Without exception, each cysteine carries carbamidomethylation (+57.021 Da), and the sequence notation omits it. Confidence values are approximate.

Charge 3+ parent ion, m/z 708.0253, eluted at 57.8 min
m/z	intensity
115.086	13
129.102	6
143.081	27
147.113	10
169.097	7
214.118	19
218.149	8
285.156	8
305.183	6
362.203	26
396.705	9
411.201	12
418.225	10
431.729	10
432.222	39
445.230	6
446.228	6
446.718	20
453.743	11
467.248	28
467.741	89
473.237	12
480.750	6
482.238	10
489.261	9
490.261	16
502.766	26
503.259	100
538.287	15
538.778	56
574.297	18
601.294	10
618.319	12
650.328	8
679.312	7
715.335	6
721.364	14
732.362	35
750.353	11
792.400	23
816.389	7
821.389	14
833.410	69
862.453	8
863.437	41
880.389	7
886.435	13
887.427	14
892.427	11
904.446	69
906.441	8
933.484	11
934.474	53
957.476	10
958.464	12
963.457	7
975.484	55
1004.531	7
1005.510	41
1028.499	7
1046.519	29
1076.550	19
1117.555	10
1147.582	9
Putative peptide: LAQQ[Deamidated]HAAAAAAAAAATNQQGSAK
Confidence: 0.60
Runners-up: LAQ[Deamidated]QHAAAAAAAAAATNQQGSAK (0.30)
Same sequence; the site is what is uncertain.
From protein: F-box-like/WD repeat-containing protein TBL1XR1 (Tbl1xr1, Q8BHJ5) | Protein positions: 103-125 | Species: Mus musculus | Observed mass: 2121.054 Da
Labelled peaks (best match):
147.113  y1
218.149  y2
305.183  y3
362.203  y4
490.261  y5
618.319  y6
732.362  y7
833.410  y8
904.446  y9
975.484  y10
1046.519  y11
1117.555  y12
650.328  b6
721.364  b7
792.400  b8
396.705  b8++
863.437  b9
432.222  b9++
934.474  b10
467.741  b10++
1005.510  b11
503.259  b11++
1076.550  b12
538.778  b12++
1147.582  b13
574.297  b13++
129.102  y1-H2O
473.237  y5-NH3
601.294  y6-NH3
715.335  y7-NH3
816.389  y8-NH3
886.435  y9-H2O
887.427  y9-NH3
957.476  y10-H2O
958.464  y10-NH3
115.086  internal AA-CO
143.081  internal AA
214.118  internal AAA
285.156  internal AAAA

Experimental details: The sample material stems from Mus musculus. Recorded for this sample: strain: Flp-In T-REx 293; material: cells; genotype: TBLR1 knockout; treatment: bait: wild-type TBLR1-mCherry. The proteins were cleaved with trypsin. Fragmentation used: HCD.